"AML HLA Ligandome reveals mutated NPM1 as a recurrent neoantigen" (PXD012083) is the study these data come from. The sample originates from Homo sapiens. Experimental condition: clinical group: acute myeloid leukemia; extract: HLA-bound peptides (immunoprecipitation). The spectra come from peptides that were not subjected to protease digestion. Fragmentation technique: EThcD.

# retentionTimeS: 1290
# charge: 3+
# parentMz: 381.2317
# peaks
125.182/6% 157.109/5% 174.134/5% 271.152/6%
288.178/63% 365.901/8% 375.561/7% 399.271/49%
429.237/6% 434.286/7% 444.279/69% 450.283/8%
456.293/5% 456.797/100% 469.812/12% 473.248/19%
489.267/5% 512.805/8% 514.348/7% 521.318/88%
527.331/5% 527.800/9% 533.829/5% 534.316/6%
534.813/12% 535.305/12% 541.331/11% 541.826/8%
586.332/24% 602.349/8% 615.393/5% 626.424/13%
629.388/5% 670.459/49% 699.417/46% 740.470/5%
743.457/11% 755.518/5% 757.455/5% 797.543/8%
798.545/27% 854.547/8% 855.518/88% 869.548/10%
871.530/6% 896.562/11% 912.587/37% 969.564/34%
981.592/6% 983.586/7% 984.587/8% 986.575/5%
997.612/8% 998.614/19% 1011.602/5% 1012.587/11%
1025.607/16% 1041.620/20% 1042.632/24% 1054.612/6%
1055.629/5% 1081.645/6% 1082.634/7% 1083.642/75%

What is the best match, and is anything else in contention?
RNRIIKNEV (secure, 99%)

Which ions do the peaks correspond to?
174.134 = c1 | 271.152 = b2 | 288.178 = c2 | 444.279 = c3 | 456.797 = c7(2+) | 473.248 = z4 | 489.267 = y4 | 512.805 = b8(2+) | 521.318 = c8(2+) | 586.332 = z5 | 602.349 = y5 | 699.417 = z6 | 798.545 = c6 | 855.518 = z7 | 871.530 = y7 | 912.587 = c7 | 969.564 = z8 | 1041.620 = c8 | 1042.632 = c8 M+1

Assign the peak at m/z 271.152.
m/z 271.152 is labelled b2, which refers to the first 2 residues (RN), charge 1+.

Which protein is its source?
Large ribosomal subunit protein eL14 (RPL14, P50914), residues 119 to 127.

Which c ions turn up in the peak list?
c1, c2, c3, c6, c7 and c8.

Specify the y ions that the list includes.
y4, y5 and y7.